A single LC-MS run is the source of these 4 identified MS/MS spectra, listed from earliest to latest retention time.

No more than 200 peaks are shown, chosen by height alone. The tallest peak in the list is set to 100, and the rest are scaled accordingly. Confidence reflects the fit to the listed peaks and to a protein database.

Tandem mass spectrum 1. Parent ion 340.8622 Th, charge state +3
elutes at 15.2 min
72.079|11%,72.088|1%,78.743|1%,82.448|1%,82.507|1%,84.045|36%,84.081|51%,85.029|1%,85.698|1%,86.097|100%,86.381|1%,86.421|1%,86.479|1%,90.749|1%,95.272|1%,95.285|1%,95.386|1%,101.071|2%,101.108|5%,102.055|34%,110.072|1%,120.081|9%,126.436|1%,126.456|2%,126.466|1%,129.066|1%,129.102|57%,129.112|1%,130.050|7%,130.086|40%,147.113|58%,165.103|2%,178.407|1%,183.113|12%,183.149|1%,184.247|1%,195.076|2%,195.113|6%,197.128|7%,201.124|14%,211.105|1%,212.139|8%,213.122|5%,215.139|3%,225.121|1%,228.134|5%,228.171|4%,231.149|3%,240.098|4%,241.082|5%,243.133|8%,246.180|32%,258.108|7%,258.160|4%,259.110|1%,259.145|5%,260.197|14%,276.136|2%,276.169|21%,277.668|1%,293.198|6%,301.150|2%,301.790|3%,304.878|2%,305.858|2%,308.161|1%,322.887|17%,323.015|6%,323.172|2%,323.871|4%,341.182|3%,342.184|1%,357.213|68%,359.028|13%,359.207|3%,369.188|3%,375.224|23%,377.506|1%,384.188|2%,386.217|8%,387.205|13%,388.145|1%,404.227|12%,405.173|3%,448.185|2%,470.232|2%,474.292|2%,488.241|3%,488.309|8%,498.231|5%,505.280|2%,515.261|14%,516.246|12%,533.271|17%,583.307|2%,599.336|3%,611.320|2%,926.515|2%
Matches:
- KFQELEVK: 99%
Calculated mass: 1019.5651 Da
Matched intensity: 76%
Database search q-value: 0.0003
Order not shown by the fragments: K1-F2
Peak annotations:
y1+ +K	147.113
y2+ +V	246.180
y3+ +E	375.224
y4+ +L	488.309
b2+ +KF	276.169
b3+ +Q	404.227
b4+ +E	533.271
y1-H2O+	129.102
y1-NH3+	130.086
y2-H2O+	228.171
y3-H2O+	357.213
y5-H2O+	599.336
b2-H2O+	258.160
b2-NH3+	259.145
b3-H2O+	386.217
b3-NH3+	387.205
b4-H2O+	515.261
b4-NH3+	516.246
a1+	101.108
a4+	505.280
int. EL-CO	215.139
int. EL-H2O	225.121
int. QE-H2O	240.098
int. EL	243.133
int. QE	258.108
int. FQ	276.136
int. FQE	405.173
V immonium	72.079
E-H2O immonium	84.045
K-NH3 immonium	84.081
L/I immonium	86.097
Q immonium	101.071
E immonium	102.055
F immonium	120.081
int. QE iso1	259.110

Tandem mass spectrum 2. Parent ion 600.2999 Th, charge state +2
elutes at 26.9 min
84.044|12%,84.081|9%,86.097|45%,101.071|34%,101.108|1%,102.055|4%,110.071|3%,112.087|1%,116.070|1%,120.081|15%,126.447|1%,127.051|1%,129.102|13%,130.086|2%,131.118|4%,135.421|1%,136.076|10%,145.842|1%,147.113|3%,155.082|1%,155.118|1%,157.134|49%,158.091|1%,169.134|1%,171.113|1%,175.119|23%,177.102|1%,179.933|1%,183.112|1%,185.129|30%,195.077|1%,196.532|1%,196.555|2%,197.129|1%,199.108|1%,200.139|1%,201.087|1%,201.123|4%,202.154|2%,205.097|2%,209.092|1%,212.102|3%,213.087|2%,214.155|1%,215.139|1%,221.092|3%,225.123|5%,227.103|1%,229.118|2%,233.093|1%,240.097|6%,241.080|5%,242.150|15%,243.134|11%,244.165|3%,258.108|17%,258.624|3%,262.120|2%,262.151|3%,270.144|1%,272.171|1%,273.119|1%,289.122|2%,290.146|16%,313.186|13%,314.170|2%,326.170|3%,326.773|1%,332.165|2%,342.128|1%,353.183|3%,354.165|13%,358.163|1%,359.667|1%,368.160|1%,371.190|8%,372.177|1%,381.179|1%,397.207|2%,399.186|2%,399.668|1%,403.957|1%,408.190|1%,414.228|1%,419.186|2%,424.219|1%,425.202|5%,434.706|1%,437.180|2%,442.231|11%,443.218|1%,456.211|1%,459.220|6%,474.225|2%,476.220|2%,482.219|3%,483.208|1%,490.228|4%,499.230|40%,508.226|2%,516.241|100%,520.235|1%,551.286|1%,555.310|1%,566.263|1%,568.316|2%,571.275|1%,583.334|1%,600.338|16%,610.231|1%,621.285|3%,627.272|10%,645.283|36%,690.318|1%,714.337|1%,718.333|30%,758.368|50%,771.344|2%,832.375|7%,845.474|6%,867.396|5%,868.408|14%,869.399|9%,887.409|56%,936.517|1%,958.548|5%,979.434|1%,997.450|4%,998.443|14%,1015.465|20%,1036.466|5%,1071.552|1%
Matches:
- ALQELEPEDR: 99%
Calculated mass: 1198.5830 Da
Matched intensity: 72%
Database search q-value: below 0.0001
Order not shown by the fragments: A1-L2
Peak annotations:
y1+ +R	175.119
y2+ +D	290.146
y3+ +E	419.186
y4+ +P	516.241
y5+ +E	645.283
y6+ +L	758.368
y7+ +E	887.409
y8+ +Q	1015.465
b2+ +AL	185.129
b3+ +Q	313.186
b4+ +E	442.231
b5+ +L	555.310
y1-NH3+	158.091
y2-NH3+	273.119
y5-H2O+	627.272
y7-H2O+	869.399
y8-H2O+	997.450
y8-NH3+	998.443
y8-H2O++	499.230
b4-H2O+	424.219
b4-NH3+	425.202
a2+	157.134
int. EP-CO	199.108
int. EP-H2O	209.092
int. LQ-CO	214.155
int. EL-CO	215.139
int. EL-H2O	225.123
int. EP	227.103
int. QE-H2O	240.097
int. LQ	242.150
int. EL	243.134
int. QE	258.108
int. PED	342.128
int. LQE-H2O	353.183
int. ELE-H2O	354.165
int. LQE	371.190
int. ELE	372.177
E-H2O immonium	84.044
L/I immonium	86.097
Q immonium	101.071
E immonium	102.055
R-NH3 immonium	112.087
Likely co-fragmented peptide: YGFNPTEESR (2+), giving b2+ 221.092, y2+ 262.151, b3+ 368.160, y4+ 520.235, y5+ 621.285, y6+ 718.333, y7+ 832.375, y9+ 1036.466

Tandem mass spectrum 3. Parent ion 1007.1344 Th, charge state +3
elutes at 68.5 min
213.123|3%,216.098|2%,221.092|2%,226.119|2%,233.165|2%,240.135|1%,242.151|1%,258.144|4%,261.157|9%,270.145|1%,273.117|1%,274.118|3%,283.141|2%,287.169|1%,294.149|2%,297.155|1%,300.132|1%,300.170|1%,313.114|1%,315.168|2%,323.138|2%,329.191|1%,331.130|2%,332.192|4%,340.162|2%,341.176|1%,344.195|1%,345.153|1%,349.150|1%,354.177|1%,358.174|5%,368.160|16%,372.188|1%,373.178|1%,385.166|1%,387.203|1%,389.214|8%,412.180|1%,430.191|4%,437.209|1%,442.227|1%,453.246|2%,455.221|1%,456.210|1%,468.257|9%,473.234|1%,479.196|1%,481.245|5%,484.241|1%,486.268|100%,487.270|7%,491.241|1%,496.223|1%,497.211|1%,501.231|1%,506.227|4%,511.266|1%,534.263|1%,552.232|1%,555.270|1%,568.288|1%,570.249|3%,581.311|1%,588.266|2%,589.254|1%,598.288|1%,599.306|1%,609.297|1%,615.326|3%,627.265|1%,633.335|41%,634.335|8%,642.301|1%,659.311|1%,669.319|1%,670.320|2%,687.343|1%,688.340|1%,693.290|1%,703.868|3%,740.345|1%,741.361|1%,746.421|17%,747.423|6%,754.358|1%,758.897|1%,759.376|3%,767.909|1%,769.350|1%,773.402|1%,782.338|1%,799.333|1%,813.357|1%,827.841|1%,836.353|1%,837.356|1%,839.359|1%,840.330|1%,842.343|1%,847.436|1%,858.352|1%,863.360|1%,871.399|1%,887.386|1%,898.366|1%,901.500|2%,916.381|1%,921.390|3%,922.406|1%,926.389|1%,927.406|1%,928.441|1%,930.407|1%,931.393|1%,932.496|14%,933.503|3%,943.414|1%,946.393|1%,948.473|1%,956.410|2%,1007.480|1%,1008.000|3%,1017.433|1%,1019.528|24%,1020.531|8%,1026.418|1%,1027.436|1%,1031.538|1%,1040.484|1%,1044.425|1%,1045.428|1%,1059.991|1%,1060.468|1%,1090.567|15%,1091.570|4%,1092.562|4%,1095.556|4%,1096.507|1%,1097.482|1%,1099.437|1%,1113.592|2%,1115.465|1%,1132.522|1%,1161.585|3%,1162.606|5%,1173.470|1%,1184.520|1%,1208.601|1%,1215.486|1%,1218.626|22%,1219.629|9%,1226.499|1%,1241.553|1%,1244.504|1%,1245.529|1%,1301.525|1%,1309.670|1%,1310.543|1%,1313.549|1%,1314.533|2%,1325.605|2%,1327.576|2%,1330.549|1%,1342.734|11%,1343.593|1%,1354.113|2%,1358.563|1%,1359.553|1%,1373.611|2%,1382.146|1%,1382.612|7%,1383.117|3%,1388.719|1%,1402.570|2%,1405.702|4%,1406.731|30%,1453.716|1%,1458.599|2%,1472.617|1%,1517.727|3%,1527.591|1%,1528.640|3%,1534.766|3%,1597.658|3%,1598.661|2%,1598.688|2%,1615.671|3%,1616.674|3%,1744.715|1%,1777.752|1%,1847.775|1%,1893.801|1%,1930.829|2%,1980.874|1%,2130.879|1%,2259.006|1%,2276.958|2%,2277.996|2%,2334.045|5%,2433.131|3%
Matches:
- SAVGGTDVAGSHGSGSGSGSWGAASWLFPGAGGK: 99%
Calculated mass: 3018.3856 Da
Matched intensity: 57%
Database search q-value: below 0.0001
Order not shown by the fragments: S1-V3, A9-G13, S14-S16, G17-G19, G32-K34
Peak annotations:
y3+ +GGK	261.157
y4+ +A	332.192
y5+ +G	389.214
y6+ +P	486.268
y7+ +F	633.335
y8+ +L	746.421
y9+ +W	932.496
y10+ +S	1019.528
y11+ +A	1090.567
y12+ +A	1161.585
y12++	581.311
y13+ +G	1218.626
b3+ +SAV	258.144
b4+ +G	315.168
b5+ +G	372.188
b6+ +T	473.234
b7+ +D	588.266
b8+ +V	687.343
b13+	1096.507
b16+ +SGS	1327.576
b19+ +GSG	1528.640
b20+ +S	1615.671
b3-H2O+	240.135
b4-H2O+	297.155
b5-H2O+	354.177
b6-H2O+	455.221
b7-H2O+	570.249
b8-H2O+	669.319
b9-H2O+	740.345
b20-H2O+	1597.658
b20-H2O++	799.333
b23-H2O++	956.410
a4+	287.169
a5+	344.195
int. GGT	216.098
int. PGA	226.119
int. SW	274.118
int. PGAG	283.141
int. WL	300.170
int. PGAGG	340.162
int. ASW	345.153
int. SWL	387.203
y6+ iso1	487.270
y7+ iso1	634.335
b8+ iso1	688.340
y8+ iso1	747.423
y9+ iso1	933.503
y10+ iso1	1020.531
y11+ iso1	1091.570
y13+ iso1	1219.629
b20-H2O+ iso1	1598.661
b20+ iso1	1616.674

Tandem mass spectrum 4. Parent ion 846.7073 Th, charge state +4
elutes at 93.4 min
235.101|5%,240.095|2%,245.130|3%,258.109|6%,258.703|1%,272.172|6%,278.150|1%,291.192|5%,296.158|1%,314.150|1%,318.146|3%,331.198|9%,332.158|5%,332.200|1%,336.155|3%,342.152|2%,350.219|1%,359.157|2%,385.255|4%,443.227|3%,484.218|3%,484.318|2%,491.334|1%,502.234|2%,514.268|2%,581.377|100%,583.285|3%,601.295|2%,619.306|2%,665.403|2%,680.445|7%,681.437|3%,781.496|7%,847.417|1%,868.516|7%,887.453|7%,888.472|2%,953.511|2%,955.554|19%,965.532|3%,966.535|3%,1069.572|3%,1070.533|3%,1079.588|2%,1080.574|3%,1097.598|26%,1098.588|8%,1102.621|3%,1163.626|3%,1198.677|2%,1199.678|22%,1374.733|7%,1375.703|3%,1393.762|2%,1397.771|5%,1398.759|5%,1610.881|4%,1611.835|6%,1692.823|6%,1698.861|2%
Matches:
- SFTLSTLHPLPPTFASTSTPTPFSSTVPVLPR: 90%
Calculated mass: 3382.7813 Da
Matched intensity: 71%
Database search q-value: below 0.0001
Order not shown by the fragments: S1-T3, L4-H8, P9-L10, P11-T19, P20-T21, P31-R32
Peak annotations:
y2+ +PR	272.172
y3+ +L	385.255
y4+ +V	484.318
y5+ +P	581.377
y5++	291.192
y6+ +V	680.445
y7+ +T	781.496
y8+ +S	868.516
y9+ +S	955.554
y10+ +F	1102.621
y11+ +P	1199.678
y13+ +PT	1397.771
b3+ +SFT	336.155
b8+	887.453
b10+ +PL	1097.598
b3-H2O+	318.146
b6-H2O+	619.306
b10-H2O+	1079.588
b13-H2O+	1374.733
int. PF	245.130
int. PPT-H2O	278.150
int. PPT	296.158
int. PFS-H2O	314.150
int. PFS	332.158
int. PPTF	443.227
int. PPTFA	514.268
int. PPTFAS	601.295

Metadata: Species: Sordaria macrospora. Sample details: strain: R19027 (wild type); genotype: wild type; genome: PRJNA391581; material: mycelium; time: 7 days; medium: BMM liquid medium; method: trypsin digestion, pH 8. Digest: trypsin.